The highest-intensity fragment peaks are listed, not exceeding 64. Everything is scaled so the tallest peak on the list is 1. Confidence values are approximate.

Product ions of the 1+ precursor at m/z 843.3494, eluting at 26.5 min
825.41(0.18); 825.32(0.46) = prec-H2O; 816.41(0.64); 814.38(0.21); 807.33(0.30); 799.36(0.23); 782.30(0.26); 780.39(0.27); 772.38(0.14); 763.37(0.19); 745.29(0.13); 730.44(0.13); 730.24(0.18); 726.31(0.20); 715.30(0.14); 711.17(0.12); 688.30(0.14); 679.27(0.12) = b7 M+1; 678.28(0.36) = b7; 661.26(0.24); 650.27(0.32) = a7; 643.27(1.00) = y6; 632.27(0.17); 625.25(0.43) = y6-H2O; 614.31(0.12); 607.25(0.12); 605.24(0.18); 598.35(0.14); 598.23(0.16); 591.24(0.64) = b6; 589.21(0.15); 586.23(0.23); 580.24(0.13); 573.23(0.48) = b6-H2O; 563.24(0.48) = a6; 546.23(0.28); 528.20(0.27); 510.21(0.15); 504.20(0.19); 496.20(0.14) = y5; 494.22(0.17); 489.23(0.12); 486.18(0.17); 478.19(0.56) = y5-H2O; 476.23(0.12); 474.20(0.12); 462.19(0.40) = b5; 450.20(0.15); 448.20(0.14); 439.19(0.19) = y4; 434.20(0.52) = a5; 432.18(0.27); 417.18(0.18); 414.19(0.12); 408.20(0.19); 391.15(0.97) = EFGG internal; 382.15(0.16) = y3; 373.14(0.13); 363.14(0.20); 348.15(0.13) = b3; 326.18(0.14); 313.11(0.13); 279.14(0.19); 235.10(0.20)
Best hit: AEFGGESF (0.99)
Elemental formula: C38H50N8O14
Calculated monoisotopic mass: 842.3446 Da
Matched intensity: 46%
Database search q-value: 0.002
Protein match: Tectonic-3 (TCTN3, Q6NUS6)
Location: 188-195
Neutral mass: 842.342 Da
Order not shown by the fragments: A1-E2

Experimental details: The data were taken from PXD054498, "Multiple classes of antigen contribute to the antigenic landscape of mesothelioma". The material is from Homo sapiens. Sample details: material: pleural effusion cells; clinical group: epithelioid malignant pleural mesothelioma; extract: HLA class I peptides (W6/32 immunoprecipitation). The analysis was done without digesting the sample with a protease. Measured on Bruker Daltonics timsTOF series.